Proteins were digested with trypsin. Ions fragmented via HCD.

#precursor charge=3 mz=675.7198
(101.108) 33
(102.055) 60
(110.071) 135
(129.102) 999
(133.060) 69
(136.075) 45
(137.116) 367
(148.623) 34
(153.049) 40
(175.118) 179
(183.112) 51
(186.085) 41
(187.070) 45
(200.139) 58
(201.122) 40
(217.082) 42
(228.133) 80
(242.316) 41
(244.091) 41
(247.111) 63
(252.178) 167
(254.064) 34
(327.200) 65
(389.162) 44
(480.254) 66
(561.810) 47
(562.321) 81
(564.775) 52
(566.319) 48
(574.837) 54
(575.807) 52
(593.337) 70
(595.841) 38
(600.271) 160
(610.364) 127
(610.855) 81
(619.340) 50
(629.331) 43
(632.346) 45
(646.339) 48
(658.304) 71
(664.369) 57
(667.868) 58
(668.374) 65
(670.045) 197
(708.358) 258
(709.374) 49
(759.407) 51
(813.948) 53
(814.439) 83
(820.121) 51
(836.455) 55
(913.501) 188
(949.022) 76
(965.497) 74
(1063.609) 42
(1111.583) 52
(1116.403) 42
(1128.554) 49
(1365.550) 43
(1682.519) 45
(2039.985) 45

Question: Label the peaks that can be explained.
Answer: {"y1": 175.118, "y4": 480.254, "y5": 593.337, "y6": 708.358, "y7": 836.455, "y8": 965.497, "y9": 1128.554, "y9(2+)": 564.775, "y13(2+)": 813.948, "y15(2+)": 913.501, "y16(2+)": 949.022, "b2": 200.139, "b2-NH3": 183.112, "a1": 101.108, "precursor-NH3(3+)": 670.045, "immonium E": 102.055, "immonium Y": 136.075}

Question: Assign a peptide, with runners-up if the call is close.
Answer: KAAKLKEKYEKDIAAYR
ID confidence: high

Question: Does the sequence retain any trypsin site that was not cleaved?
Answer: 5, located after K1, K4, K6, K8 and K11.

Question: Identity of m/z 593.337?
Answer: Ion y5 is the peak at m/z 593.337: the last 5 residues (IAAYR), charge 1+.